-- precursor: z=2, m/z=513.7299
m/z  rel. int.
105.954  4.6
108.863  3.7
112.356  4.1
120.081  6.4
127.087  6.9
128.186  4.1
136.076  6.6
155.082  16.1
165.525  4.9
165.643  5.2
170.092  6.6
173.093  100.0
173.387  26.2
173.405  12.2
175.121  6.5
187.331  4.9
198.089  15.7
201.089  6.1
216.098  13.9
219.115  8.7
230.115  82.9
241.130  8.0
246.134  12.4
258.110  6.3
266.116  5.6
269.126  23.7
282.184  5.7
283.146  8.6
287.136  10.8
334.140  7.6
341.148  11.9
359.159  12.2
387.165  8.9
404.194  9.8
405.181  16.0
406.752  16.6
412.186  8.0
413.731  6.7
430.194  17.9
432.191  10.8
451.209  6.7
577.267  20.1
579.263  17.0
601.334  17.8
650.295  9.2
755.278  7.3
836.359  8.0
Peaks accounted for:
| m/z | ion |
|---|---|
| 173.093 | y2 +PG |
| 230.115 | y3 +G |
| 359.159 | y4 +E |
| 430.194 | y5 +A |
| 577.267 | y6 +F |
| 216.098 | b3 +GGT |
| 287.136 | b4 +A |
| 155.082 | y2-H2O |
| 341.148 | y4-H2O |
| 412.186 | y5-H2O |
| 198.089 | b3-H2O |
| 269.126 | b4-H2O |
| 432.191 | b5-H2O |
| 579.263 | b6-H2O |
| 650.295 | b7-H2O |
| 836.359 | b9-H2O |
| 201.089 | internal-AE |
| 219.115 | internal-FA |
| 258.110 | internal-AEG |
| 405.181 | internal-FAEG |
| 120.081 | imm(F) |
| 136.076 | imm(Y) |
Hits:
1. GGTAYFAEGPG (99%)
Modifications: none; Monoisotopic mass: 1025.4454 Da; Measured neutral mass: 1025.445 Da; Specificity: one end was not made by the enzyme

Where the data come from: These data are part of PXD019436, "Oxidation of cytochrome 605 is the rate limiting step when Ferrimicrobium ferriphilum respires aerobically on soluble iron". The sample derives from Ferrimicrobium acidiphilum DSM 19497. Recorded for this sample: run type: fraction series; strain: DSM 19497; material: cells; fraction: basic reverse phase fraction 04. The peptides come from proteins digested with trypsin. Instrument = Orbitrap Fusion; fragmentation = HCD.